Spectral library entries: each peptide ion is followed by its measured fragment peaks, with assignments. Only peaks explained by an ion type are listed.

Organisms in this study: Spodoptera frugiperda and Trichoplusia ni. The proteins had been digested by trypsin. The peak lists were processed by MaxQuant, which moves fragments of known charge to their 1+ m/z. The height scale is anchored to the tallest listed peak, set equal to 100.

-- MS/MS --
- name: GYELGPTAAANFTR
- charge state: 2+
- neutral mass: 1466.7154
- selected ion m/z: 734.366
120.08 : 8.2 = imm(F)
127.09 : 4.1 = internal-GP-CO
136.08 : 56.0 = imm(Y)
155.08 : 6.3 = internal-GP
158.09 : 10.7 = y1-NH3
171.11 : 7.4 = internal-LG
173.09 : 2.9 = internal-TA
175.12 : 18.8 = y1
181.10 : 8.5 = internal-PT-H2O
186.09 : 20.3 = internal-AN
193.10 : 94.9 = a2
199.11 : 6.6 = internal-PT
215.14 : 9.4 = internal-EL-CO
221.09 : 72.2 = b2
225.12 : 4.1 = internal-EL-H2O
238.12 : 5.3 = internal-GPT-H2O
243.13 : 3.9 = internal-EL
256.13 : 4.9 = internal-GPT
293.11 : 6.7 = internal-YE
350.13 : 31.8 = b3
406.21 : 3.0 = y3-NH3
423.23 : 5.3 = y3
520.25 : 4.2 = y4-NH3
537.28 : 8.1 = y4
608.32 : 17.0 = y5
679.35 : 29.6 = y6
750.39 : 23.3 = y7
833.43 : 4.5 = y8-H2O
851.44 : 16.2 = y8
948.49 : 87.7 = y9
1005.51 : 100.0 = y10
1118.60 : 22.8 = y11
1247.64 : 3.3 = y12
Assignment confidence: very strong, 99%

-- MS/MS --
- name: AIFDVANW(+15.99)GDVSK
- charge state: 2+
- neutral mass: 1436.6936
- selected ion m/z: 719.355
120.08 : 80.9 = imm(F)
129.10 : 22.5 = y1-H2O
130.09 : 10.7 = y1-NH3
143.12 : 5.6 = internal-VA-CO
147.11 : 18.9 = y1
157.13 : 100.0 = a2
171.11 : 9.3 = internal-VA
185.13 : 45.7 = b2
187.11 : 9.3 = internal-VS
215.10 : 7.9 = internal-DV
234.14 : 21.1 = y2
235.11 : 10.3 = internal-FD-CO
263.10 : 31.5 = internal-FD
286.14 : 9.7 = internal-DVA
317.12 : 5.3 = internal-NW(+15.99)
333.21 : 12.2 = y3
362.17 : 13.1 = internal-FDV
376.19 : 6.8 = internal-IFD
433.21 : 7.0 = internal-FDVA
447.22 : 9.0 = b4
448.24 : 6.3 = y4
489.17 : 6.9 = internal-NW(+15.99)GD
505.26 : 20.0 = y5
689.32 : 23.1 = y6-H2O
707.33 : 7.3 = y6
821.38 : 16.4 = y7
875.39 : 5.6 = y8-NH3
892.42 : 30.6 = y8
991.48 : 11.8 = y9
1106.51 : 11.8 = y10
1253.58 : 8.9 = y11
Assignment confidence: strong, 90%

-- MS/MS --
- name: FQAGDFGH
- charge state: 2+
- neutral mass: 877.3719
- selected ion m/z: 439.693
110.07 : 18.7 = imm(H)
120.08 : 100.0 = imm(F)
129.07 : 1.3 = internal-AG
156.08 : 42.1 = y1
195.09 : 3.5 = y2-H2O
213.10 : 21.6 = y2
235.11 : 23.2 = internal-DF-CO
244.09 : 3.2 = internal-AGD
259.11 : 5.8 = b2-NH3
263.10 : 2.8 = internal-DF
276.13 : 7.9 = b2
360.17 : 10.6 = y3
475.19 : 1.9 = y4
532.22 : 4.3 = y5
585.24 : 1.5 = y6-H2O
603.25 : 8.4 = y6
713.30 : 4.9 = y7-H2O
714.28 : 3.8 = y7-NH3
Assignment confidence: very strong, 99%

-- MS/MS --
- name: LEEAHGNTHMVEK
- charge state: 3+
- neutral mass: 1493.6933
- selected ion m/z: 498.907
110.07 : 100.0 = imm(H)
129.10 : 53.7 = y1-H2O
130.09 : 35.5 = y1-NH3
147.11 : 44.3 = y1
181.11 : 6.9 = internal-AH-CO
203.12 : 7.2 = internal-MV-CO
209.10 : 15.7 = internal-AH
215.14 : 76.9 = a2
231.10 : 5.5 = internal-EE-CO
231.12 : 5.9 = internal-MV
243.13 : 33.4 = b2
258.15 : 45.2 = y2-H2O
259.09 : 7.4 = internal-EE
269.11 : 5.3 = internal-HM
276.16 : 31.2 = y2
320.13 : 8.1 = internal-EAH-H2O
338.15 : 8.9 = internal-EAH
375.22 : 18.7 = y3
410.18 : 6.3 = internal-HGNT
506.26 : 18.4 = y4
518.24 : 5.6 = y9-NH3^2
562.27 : 8.1 = y10^2
617.79 : 7.0 = y11-H2O^2
643.32 : 9.4 = y5
744.37 : 5.9 = y6
915.43 : 40.7 = y8
1052.49 : 48.4 = y9
1235.55 : 11.9 = y11-NH3
1252.57 : 6.5 = y11
1363.61 : 20.6 = y12-H2O
1381.61 : 10.7 = y12
Assignment confidence: very strong, 99%